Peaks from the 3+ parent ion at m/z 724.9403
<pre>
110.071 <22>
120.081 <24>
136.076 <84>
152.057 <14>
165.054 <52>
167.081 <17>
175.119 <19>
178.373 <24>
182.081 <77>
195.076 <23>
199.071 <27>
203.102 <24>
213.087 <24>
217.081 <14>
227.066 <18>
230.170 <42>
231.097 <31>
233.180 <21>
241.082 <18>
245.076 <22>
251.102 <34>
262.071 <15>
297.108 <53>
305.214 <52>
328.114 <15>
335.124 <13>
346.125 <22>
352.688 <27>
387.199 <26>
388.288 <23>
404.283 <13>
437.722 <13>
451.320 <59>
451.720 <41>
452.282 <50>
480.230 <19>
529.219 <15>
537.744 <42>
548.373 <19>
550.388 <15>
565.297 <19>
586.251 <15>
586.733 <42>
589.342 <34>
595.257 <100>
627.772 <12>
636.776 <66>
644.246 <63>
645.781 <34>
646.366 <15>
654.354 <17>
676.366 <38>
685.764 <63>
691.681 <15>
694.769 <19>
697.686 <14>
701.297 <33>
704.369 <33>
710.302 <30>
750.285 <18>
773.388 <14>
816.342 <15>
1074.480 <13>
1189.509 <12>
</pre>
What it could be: {"(tmtpro)-FHDS(ph)EGDDTEETEDY": 0.99}
Chemical formula: C81[13C]7H123N18[15N]2O42P | Mass error: -1.2 ppm | Share of listed intensity explained: 63% | Bonds covered: 9 of 14 | Protein: Bcl-2-associated transcription factor 1 (Bclaf1, Q8K019) | Cleavage: one end was not made by the enzyme | Order taken from the database: S4-G6, E10-E13
Fragment assignments: 595.257 (b8-98(2+)) | 136.076 (Y immonium) | 182.081 (y1) | 685.764 (b9-18(2+)) | 644.246 (b8(2+)) | 297.108 (y2) | 305.214 (whole tag) | 452.282 (b1) | 537.744 (b7-98(2+)) | 586.733 (b7(2+)) | 451.720 (b5-98(2+)) | 645.781 (b9-98(2+)) | 589.342 (b2) | 704.369 (b3) | 231.097 (int(TE)) | 710.302 (b10-98(2+)) | 199.071 (int(DT-18)) | 352.688 (b3(2+)) | 387.199 (b4-98(2+)) | 120.081 (F immonium) | 213.087 (int(TE-18)) | 203.102 (int(TE-28)) | 110.071 (H immonium) | 245.076 (int(ED)) | 346.125 (int(DTE)) | 694.769 (b9(2+)) | 480.230 (b6-98(2+)) | 227.066 (int(ED-18)) | 750.285 (b10-18(2+)) | 529.219 (b6(2+)) | 328.114 (int(DTE-18)) | 773.388 (b4-98) | 217.081 (int(DT)) | 1074.480 (b7-98) | 1189.509 (b8-98)

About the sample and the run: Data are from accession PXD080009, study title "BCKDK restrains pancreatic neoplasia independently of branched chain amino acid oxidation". Source species: Mus musculus. Conditions of this sample: material: pancreas tissue; extract: phosphopeptide enrichment (Fe-NTA). Proteins were proteolysed with trypsin. Spectra from Orbitrap Fusion Lumos, fragmentation method HCD.